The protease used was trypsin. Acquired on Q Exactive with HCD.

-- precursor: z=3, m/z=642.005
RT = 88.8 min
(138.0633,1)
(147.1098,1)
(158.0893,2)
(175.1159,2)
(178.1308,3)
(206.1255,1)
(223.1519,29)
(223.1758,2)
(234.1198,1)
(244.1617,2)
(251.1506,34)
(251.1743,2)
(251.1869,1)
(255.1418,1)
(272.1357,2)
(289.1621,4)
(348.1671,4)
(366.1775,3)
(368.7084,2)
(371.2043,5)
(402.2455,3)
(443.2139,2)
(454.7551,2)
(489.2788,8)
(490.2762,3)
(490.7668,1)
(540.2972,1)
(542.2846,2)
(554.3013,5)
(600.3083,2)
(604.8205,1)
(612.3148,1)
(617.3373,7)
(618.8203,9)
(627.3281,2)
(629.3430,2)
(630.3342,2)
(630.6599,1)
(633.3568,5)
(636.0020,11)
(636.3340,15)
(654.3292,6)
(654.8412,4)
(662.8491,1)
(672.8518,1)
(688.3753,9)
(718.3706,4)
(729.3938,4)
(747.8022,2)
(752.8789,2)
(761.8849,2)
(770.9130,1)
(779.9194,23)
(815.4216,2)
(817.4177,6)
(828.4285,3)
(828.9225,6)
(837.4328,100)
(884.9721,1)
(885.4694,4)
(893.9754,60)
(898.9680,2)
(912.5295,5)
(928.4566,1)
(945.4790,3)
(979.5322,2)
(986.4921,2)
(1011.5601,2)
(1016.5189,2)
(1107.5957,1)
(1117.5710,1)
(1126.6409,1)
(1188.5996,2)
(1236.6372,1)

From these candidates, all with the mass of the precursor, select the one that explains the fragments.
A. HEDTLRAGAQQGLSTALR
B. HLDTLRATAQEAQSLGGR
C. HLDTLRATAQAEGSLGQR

B, sequence HLDTLRATAQEAQSLGGR.

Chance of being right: 99%
Explained peaks:
ion	m/z
y1	175.1159
a2	223.1519
b4^2+	234.1198
b2	251.1506
y3-NH3	272.1357
y3	289.1621
b3-H2O	348.1671
b3	366.1775
b6^2+	368.7084
y4	402.2455
b8^2+	454.7551
y5	489.2788
b9^2+	490.2762
b10^2+	554.3013
y6-NH3	600.3083
y6	617.3373
b11^2+	618.8203
precursor-H2O^3+	636.0020
precursor-NH3^3+	636.3340
y13^2+	672.8518
y7	688.3753
b13^2+	718.3706
y14^2+	729.3938
b14-H2O^2+	752.8789
b14^2+	761.8849
y15-H2O^2+	770.9130
y15^2+	779.9194
y8	817.4177
y16-H2O^2+	828.4285
y16-NH3^2+	828.9225
y16^2+	837.4328
y17-H2O^2+	884.9721
y17-NH3^2+	885.4694
y17^2+	893.9754
y9-NH3	928.4566
y9	945.4790
b9	979.5322
y10	1016.5189
b10	1107.5957
y11	1117.5710
y12	1188.5996
b11	1236.6372